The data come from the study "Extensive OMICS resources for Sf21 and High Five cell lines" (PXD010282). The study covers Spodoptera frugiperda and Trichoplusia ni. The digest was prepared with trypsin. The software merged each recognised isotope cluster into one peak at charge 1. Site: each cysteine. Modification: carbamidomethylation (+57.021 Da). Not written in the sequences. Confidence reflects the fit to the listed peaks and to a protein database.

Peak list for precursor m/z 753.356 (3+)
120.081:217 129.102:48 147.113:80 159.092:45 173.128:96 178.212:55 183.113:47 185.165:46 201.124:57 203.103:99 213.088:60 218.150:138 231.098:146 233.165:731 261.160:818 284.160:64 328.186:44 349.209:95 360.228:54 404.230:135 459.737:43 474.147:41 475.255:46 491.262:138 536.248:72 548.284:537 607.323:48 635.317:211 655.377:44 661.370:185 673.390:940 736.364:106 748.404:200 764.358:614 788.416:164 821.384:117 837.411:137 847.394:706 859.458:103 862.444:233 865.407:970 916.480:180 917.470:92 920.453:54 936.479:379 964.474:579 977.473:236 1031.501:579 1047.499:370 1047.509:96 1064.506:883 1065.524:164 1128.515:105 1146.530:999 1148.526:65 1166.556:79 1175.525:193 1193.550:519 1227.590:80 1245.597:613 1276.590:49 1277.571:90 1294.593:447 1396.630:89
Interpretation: YRESVETVTESDNSIGSWAK
ID confidence: 99%
Mods: none
Chemical formula: C96H148N26O37
Calculated monoisotopic mass: 2257.0499 Da
Explained intensity: 55%
Backbone bonds with an ion: 16 of 19
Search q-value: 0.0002
Source protein: Nesprin-1-like isoform X1 (LOC113497210, A0A7E5VVT2)
Protein positions: 10609-10628
Taxon: Trichoplusia ni
Fragment assignments: 147.113 y1, 218.150 y2, 404.230 y3, 491.262 y4, 548.284 y5, 661.370 y6, 748.404 y7, 862.444 y8, 977.473 y9, 1064.506 y10, 1193.550 y11, 1294.593 y12, 536.248 b4, 635.317 b5, 764.358 b6, 865.407 b7, 964.474 b8, 1065.524 b9, 1396.630 b12, 129.102 y1-H2O, 201.124 y2-NH3, 1175.525 y11-H2O, 1276.590 y12-H2O, 1277.571 y12-NH3, 847.394 b7-H2O, 1047.509 b9-H2O, 607.323 a5, 736.364 a6, 837.411 a7, 936.479 a8, 203.103 internal ET-CO, 213.088 internal ET-H2O, 231.098 internal ET, 159.092 imm W